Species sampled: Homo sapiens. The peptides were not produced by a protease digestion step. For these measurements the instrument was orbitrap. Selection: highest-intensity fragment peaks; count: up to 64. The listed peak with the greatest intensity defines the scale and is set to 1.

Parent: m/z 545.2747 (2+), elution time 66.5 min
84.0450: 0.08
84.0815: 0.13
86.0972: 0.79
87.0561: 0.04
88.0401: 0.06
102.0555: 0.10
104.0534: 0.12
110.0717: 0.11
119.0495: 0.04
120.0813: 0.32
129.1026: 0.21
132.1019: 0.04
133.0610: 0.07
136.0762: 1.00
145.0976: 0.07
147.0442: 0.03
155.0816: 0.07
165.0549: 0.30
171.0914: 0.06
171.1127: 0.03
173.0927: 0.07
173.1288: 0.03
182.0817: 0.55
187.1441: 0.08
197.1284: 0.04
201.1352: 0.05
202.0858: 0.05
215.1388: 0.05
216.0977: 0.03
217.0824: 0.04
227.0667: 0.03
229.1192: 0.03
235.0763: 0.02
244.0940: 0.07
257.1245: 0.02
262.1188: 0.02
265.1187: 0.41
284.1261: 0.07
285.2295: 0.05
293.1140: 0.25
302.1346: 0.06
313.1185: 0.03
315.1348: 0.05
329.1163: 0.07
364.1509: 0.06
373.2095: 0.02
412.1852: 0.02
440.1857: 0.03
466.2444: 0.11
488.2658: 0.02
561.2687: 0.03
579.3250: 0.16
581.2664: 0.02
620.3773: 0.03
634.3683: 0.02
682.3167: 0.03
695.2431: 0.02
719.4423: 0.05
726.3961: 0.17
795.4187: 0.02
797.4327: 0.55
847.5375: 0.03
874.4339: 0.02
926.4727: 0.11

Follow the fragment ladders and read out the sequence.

Precursor neutral mass is 1088.535 Da (m/z 545.2747, charge state 2+).

The y ions, taken from the C-terminus, build up from water plus a proton (19.018):
y1 182.0817: +163.0639 = Y
y3 466.2444: +284.1627 = tentatively Q + R, order unknown
y4 579.3250: +113.0806 = L/I
y5 726.3961: +147.0711 = F
y6 797.4327: +71.0366 = A
y7 926.4727: +129.0400 = E
Spacing between the final y ion and MH+: 163.07 = Y

b series, N-terminal residue first, counted from a proton (1.007):
b2 293.1140: +292.1067 = tentatively E + Y, order unknown
b3 364.1509: +71.0369 = A

That gives YEAFL{284.1627}Y; these steps do not settle the rest. L is written for L/I.

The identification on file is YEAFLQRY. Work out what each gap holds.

QR weighs 284.160, for the gap of 284.1627.
The peptide's calculated mass is 1088.529 Da.

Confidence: secure
Labelled peaks:
84.0450,Imm-E-H2O
86.0972,Imm-L/I
102.0555,Imm-E
120.0813,Imm-F
136.0762,Imm-Y
182.0817,y1
265.1187,a2
293.1140,b2
364.1509,b3
466.2444,y3
579.3250,y4
726.3961,y5
797.4327,y6
926.4727,y7